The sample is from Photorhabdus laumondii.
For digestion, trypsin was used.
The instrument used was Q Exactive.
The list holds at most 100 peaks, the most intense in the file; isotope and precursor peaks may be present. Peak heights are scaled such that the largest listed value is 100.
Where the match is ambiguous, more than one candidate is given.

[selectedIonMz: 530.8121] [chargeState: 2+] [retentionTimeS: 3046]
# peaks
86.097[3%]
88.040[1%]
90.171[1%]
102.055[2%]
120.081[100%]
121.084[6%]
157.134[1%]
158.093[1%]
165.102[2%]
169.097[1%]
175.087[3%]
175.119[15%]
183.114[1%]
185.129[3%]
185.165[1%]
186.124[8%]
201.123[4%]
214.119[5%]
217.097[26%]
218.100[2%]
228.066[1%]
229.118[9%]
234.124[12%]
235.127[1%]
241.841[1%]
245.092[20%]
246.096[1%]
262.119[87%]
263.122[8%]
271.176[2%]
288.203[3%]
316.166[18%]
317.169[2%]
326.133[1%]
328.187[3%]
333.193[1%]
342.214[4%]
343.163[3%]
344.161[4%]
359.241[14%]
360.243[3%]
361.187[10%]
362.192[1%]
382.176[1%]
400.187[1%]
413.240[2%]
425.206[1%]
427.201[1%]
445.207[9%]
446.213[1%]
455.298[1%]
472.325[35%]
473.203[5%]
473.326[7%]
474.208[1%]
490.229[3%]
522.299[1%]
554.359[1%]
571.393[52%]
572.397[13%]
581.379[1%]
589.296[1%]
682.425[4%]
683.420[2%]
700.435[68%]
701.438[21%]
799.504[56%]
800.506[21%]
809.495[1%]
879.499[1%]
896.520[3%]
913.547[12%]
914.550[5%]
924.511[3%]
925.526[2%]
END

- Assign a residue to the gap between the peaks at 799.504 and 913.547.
  The gap comes to 114.043. The residue that fits is asparagine (N), residue mass 114.043.

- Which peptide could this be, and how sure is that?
  FNVEVIAIR [99%]

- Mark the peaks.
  [(86.097, "immonium L/I"), (102.055, "immonium E"), (120.081, "immonium F"), (121.084, "immonium F iso1"), (157.134, "internal IA-CO"), (158.093, "y(1)-NH3"), (175.119, "y(1)"), (185.129, "internal IA"), (186.124, "internal NV-CO"), (201.123, "internal VE-CO"), (214.119, "internal NV"), (229.118, "internal VE"), (234.124, "a(2)"), (235.127, "a(2) iso1"), (245.092, "b(2)-NH3"), (246.096, "b(2)-NH3 iso1"), (262.119, "b(2)"), (263.122, "b(2) iso1"), (271.176, "y(2)-NH3"), (288.203, "y(2)"), (328.187, "internal VEV"), (333.193, "a(3)"), (342.214, "y(3)-NH3"), (343.163, "internal NVE"), (344.161, "b(3)-NH3"), (359.241, "y(3)"), (360.243, "y(3) iso1"), (361.187, "b(3)"), (362.192, "b(3) iso1"), (413.240, "internal EVIA"), (455.298, "y(4)-NH3"), (472.325, "y(4)"), (473.203, "b(4)-NH3"), (473.326, "y(4) iso1"), (474.208, "b(4)-NH3 iso1"), (490.229, "b(4)"), (522.299, "precursor-NH3^2"), (571.393, "y(5)"), (572.397, "y(5) iso1"), (589.296, "b(5)"), (682.425, "y(6)-H2O"), (683.420, "y(6)-H2O iso1"), (700.435, "y(6)"), (701.438, "y(6) iso1"), (799.504, "y(7)"), (800.506, "y(7) iso1"), (896.520, "y(8)-NH3"), (913.547, "y(8)"), (914.550, "y(8) iso1")]

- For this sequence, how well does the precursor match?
  Since the calculated m/z is 530.8111, the error works out to +1.9 ppm.

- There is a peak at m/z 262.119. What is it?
  The m/z 262.119 peak is b(2), meaning the first 2 residues (FN), charge 1+.

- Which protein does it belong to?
  Peptidyl-prolyl cis-trans isomerase (GPY51_12355, A0A6L9JK86), residues 132 to 140.